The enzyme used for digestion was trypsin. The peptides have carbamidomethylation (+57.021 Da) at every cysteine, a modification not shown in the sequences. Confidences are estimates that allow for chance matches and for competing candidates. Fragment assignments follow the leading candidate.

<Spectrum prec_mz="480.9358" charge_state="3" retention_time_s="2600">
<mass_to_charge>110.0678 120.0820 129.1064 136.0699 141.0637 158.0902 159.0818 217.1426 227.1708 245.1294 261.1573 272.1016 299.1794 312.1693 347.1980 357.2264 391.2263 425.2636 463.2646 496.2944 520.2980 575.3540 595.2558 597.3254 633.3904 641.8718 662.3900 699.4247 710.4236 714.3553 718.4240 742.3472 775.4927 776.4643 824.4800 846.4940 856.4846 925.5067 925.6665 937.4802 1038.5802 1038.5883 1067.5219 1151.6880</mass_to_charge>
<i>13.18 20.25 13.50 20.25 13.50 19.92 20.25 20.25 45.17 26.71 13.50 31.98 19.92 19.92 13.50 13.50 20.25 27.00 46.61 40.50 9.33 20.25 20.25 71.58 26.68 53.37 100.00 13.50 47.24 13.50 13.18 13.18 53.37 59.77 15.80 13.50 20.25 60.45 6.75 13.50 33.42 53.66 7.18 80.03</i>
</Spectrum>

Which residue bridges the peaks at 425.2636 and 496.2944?
The step is 71.0308; alanine (A) has residue mass 71.0371 and matches it.

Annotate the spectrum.
1151.6880 y10 | 597.3254 y5 | 925.5067 y8 | 1038.5883 y9 | 641.8718 y11^2+ | 710.4236 y6 | 463.2646 y8^2+ | 227.1708 int(IL) | 496.2944 y4 | 272.1016 b3-18 | 425.2636 y3 | 245.1294 int(MI) | 159.0818 b2 | 158.0902 y1-17 | 299.1794 y5^2+ | 312.1693 y2 | 824.4800 y7 | 141.0637 b2-18 | 347.1980 y6-17^2+ | 714.3553 b7-17

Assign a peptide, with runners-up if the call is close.
GTMILTNLTALHR (0.99)